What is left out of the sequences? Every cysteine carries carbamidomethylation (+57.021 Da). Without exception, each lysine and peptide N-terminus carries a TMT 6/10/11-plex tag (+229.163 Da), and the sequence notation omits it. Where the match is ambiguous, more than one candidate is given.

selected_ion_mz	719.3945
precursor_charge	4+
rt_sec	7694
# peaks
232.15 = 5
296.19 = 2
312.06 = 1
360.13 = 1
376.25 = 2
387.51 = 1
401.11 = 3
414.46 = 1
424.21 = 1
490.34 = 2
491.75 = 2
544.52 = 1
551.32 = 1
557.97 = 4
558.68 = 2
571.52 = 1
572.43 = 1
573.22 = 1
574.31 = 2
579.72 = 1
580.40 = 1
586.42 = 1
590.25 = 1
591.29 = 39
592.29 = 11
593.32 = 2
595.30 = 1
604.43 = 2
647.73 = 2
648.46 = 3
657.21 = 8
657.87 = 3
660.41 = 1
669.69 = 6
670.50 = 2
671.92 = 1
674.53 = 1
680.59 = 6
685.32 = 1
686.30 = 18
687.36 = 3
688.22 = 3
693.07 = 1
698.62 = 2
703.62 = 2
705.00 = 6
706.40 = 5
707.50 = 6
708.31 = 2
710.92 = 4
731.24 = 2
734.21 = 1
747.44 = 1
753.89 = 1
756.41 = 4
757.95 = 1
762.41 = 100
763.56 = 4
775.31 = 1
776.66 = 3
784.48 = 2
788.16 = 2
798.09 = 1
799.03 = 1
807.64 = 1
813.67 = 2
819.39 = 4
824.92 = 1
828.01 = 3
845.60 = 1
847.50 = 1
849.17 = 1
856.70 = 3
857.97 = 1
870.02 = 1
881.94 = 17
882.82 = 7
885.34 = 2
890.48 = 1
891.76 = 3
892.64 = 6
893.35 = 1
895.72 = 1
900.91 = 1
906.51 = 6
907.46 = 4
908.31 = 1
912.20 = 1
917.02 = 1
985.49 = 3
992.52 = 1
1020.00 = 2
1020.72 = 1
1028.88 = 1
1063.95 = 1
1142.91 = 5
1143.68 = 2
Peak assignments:
232.15: y2 +GR
591.29: y5 +PFN[+0.9840]
706.40: y6 +D
819.39: y7 +L
906.51: y8 +S
710.92: y13(2+)
557.97: b6(2+)
828.01: b11(2+)
856.70: b12(2+) +G
657.21: b14(3+) +AW
762.41: b17(3+) +SLD
881.94: b20(3+) +PFN[+0.9840]
686.30: b15(3+) or y19-H2O(3+)
592.29: y5 iso1
907.46: y8 iso1
Rank 1: TLKPTDRPSSLGAWSLDPFN[+0.9840]GR
How sure: good
Modifications: deamidation on N20; Molecular formula: C123[13C]8H206N32[15N]2O38; Calculated mass: 2873.5441 Da; Precursor mass error: +1.7 ppm; Bond coverage: 9 of 21; Protein match: Uncharacterized protein KIAA1671 (KIAA1671, Q9BY89); Residues: 1102-1123; Taxon: Homo sapiens; Order not shown by the fragments: T1-D6, R7-S9, S10-L11, A13-W14, P18-N20, G21-R22

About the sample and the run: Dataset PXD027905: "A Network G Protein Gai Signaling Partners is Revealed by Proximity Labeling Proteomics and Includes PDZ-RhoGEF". The sample material stems from Homo sapiens. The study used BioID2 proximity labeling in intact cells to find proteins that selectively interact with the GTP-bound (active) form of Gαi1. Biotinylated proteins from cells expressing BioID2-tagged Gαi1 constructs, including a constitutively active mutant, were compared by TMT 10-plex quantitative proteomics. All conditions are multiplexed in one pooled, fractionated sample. Peptides were generated by digestion with trypsin. Acquired on Orbitrap Fusion with CID. Fragment m/z values are accurate only to about 0.5.